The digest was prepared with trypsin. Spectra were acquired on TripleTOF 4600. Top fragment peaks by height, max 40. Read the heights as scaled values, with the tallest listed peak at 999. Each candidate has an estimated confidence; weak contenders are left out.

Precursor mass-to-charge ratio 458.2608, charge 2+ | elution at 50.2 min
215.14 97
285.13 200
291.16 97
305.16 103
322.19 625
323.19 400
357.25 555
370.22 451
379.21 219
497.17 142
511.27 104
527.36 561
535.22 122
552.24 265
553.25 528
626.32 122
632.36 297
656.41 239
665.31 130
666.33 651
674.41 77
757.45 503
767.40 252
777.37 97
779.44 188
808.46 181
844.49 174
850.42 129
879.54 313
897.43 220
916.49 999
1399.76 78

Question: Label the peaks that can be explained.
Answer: 357.25 -> y3, 370.22 -> y7-H2O 2+, 527.36 -> y5, 757.45 -> y7, 844.49 -> y8

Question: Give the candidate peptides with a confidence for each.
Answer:
#1 ASTEGIPIK (98%)

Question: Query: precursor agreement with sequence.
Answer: Compared with the calculated m/z (458.2609), the error amounts to -0.3 ppm.

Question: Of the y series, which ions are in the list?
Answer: y3, y5, y7 and y8.

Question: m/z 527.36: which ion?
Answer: It is y5 at m/z 527.36: the last 5 residues (GIPIK), charge 1+.